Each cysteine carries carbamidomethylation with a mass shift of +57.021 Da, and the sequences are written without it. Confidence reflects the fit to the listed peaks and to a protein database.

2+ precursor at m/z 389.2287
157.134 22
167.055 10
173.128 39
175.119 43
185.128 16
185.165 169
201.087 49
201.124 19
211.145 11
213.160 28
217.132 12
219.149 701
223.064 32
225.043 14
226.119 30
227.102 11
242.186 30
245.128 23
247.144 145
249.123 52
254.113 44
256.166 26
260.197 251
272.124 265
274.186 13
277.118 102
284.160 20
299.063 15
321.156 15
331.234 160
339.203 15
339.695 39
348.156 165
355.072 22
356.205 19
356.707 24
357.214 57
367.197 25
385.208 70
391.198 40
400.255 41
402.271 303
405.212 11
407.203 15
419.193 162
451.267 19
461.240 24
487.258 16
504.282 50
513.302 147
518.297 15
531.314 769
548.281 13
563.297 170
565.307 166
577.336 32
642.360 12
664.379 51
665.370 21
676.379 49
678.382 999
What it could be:
1. VFEAALK, 99%
Monoisotopic mass: 776.4432 Da
Precursor mass error: -0.5 ppm
Cleavages seen: 5 of 6
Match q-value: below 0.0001
Protein: 3-isopropylmalate dehydratase large subunit (leuC, O67078)
Protein's organism: Aquifex aeolicus
Observed mass: 776.443 Da
Order not shown by the fragments: L6-K7
Peak assignments: y2 (260.197), y3 (331.234), y4 (402.271), y5 (531.314), y6 (678.382), y6 2+ (339.695), b2 (247.144), y2-H2O (242.186), y5-H2O (513.302), a2 (219.149), internal AL-CO (157.134), internal AL (185.128), internal EA (201.087), internal FE-CO (249.123), internal EAA-H2O (254.113), internal AAL (256.166), internal EAA (272.124), internal FE (277.118), internal FEA (348.156), internal EAAL (385.208), internal FEAA (419.193)

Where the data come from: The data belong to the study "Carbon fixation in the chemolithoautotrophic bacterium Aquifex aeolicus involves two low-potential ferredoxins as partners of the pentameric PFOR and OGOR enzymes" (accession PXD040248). Material from Aquifex aeolicus was analysed. Sample details: strain: VF5; material: cells; medium: SME mineral medium with thiosulfate under H2/CO2; time: late exponential phase; extract: total protein extract (5% SDS), S-Trap digestion. Digestion protease: trypsin. How were the spectra acquired? On Q Exactive, using HCD.